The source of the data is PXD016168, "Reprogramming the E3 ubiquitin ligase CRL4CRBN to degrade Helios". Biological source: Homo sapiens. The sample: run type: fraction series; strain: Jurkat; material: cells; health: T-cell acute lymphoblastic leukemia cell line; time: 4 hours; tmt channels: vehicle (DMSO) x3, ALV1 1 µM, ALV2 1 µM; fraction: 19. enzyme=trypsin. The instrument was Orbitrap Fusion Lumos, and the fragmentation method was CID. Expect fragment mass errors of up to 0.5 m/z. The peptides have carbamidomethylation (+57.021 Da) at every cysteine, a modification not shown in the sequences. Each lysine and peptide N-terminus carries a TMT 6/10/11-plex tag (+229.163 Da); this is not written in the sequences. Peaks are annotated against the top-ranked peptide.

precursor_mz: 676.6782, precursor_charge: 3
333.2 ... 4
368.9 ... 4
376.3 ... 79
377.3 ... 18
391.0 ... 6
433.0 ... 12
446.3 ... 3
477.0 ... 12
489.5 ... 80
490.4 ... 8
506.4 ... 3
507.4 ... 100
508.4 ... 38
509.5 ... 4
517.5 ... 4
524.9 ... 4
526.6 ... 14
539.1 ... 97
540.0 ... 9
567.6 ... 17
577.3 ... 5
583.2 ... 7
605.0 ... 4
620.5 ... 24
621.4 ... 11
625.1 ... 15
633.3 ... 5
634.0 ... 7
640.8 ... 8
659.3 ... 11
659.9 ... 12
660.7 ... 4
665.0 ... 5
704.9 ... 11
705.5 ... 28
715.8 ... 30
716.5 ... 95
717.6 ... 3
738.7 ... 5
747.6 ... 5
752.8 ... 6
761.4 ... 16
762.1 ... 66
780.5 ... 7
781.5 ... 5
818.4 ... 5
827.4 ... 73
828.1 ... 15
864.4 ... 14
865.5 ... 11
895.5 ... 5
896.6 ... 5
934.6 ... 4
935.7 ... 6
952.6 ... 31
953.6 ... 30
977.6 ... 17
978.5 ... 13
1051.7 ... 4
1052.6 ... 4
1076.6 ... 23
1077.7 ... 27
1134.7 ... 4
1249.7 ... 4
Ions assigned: y1 +K at 376.3; y2 +M at 507.4; y3 +L at 620.5; y4 +C at 780.5; y4++ at 391.0; y5 +D at 895.5; y6 +G at 952.6; y6++ at 477.0; y7 +V at 1051.7; y7++ at 526.6; b5 at 864.4; b5++ at 433.0; b6 +L at 977.6; b6++ at 489.5; b7 +V at 1076.6; b7++ at 539.1; b8++ +G at 567.6; b9++ +D at 625.1; b10++ +C at 704.9; b11++ +L at 761.4; b12++ +M at 827.4; y6-H2O at 934.6; y7-H2O++ at 517.5; a3 at 577.3; y1 M+1 at 377.3; y2 M+1 at 508.4; y3 M+1 at 621.4; y4 M+1 at 781.5
Proposed peptide: SQCMQLVGDCLMK (99%)
Modified residues: only the fixed ones; Formula: C78[13C]8H148N20[15N]2O25S4; Calculated monoisotopic mass: 2027.0078 Da; Precursor mass error: +2.5 ppm; Matched intensity: 61%; Cleavages seen: 8 of 12